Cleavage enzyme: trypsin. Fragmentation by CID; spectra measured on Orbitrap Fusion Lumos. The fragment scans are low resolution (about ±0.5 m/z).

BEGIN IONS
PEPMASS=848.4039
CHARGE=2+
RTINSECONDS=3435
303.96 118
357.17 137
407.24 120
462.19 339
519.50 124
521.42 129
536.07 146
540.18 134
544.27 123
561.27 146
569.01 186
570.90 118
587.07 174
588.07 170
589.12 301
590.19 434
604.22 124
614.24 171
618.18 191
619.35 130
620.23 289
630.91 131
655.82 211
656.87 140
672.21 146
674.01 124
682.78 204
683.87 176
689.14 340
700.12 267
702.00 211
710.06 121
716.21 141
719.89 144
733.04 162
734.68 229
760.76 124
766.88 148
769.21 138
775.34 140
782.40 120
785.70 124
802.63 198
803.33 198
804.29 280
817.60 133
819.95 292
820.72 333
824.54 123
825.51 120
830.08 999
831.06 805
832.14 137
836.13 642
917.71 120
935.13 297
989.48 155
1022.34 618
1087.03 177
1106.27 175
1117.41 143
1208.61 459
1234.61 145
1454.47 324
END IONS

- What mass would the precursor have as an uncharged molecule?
  Computed: 1694.793 Da. Method: (m/z − 1.00728) × 2.

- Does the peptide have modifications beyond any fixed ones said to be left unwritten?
  No, none.

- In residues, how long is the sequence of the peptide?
  15 amino acid residues.

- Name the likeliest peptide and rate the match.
  LQDMGESVFVQSAER 99%

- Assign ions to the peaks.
  303.96 y2, 357.17 b3 or y3-H2O, 462.19 y4, 590.19 y5, 672.21 y6-NH3, 674.01 b6, 689.14 y6, 836.13 y7, 935.13 y8, 1022.34 y9, 1106.27 b10, 1208.61 y11, 1454.47 y13

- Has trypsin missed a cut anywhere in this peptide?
  Zero.

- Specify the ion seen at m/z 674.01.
  The peak at m/z 674.01 belongs to b6, i.e. the first 6 residues (LQDMGE), charge 1+.